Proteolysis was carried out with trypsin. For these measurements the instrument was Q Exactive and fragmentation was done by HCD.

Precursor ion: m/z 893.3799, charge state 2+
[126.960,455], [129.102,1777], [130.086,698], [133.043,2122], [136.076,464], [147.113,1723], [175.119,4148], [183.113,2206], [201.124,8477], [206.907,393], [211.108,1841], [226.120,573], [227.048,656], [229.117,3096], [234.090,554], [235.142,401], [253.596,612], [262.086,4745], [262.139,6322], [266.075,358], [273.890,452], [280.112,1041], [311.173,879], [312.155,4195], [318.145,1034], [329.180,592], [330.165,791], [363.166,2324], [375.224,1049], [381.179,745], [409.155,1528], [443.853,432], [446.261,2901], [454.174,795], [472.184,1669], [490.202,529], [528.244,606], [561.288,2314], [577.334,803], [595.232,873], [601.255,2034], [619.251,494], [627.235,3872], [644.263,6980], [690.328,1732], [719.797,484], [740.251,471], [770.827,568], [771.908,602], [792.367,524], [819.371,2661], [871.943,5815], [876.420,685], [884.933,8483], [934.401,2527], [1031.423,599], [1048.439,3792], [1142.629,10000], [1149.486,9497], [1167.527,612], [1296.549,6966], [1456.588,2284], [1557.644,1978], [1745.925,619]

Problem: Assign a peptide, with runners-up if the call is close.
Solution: EVTC[+57.0215]FTNDEEDAIDK, 99%

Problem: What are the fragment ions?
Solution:
129.102 y1-H2O
130.086 y1-NH3
133.043 imm(C(cam))
147.113 y1
201.124 a2
211.108 b2-H2O
229.117 b2
234.090 int(TC[+57.0215]-CO)
262.086 int(TC[+57.0215])
262.139 y2
312.155 b3-H2O
330.165 b3
363.166 int(FTN)
375.224 y3
409.155 int(TC[+57.0215]F)
446.261 y4
472.184 b4-H2O
490.202 b4
561.288 y5
619.251 b5-H2O
690.328 y6
719.797 y12-H2O++
819.371 y7
934.401 y8
1031.423 y9-NH3
1048.439 y9
1149.486 y10
1296.549 y11
1456.588 y12
1557.644 y13

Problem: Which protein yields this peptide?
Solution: DJ-1/PfpI domain-containing protein (NEMVEDRAFT_v1g231045, A7SWG9), residues 149 to 163.

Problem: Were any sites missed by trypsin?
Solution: Zero missed sites.

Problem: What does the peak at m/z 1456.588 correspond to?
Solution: m/z 1456.588 corresponds to y12, i.e. the last 12 residues (CFTNDEEDAIDK), charge 1+.

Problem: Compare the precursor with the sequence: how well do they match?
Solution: Against the calculated m/z of 893.3778, the error is +2.3 ppm.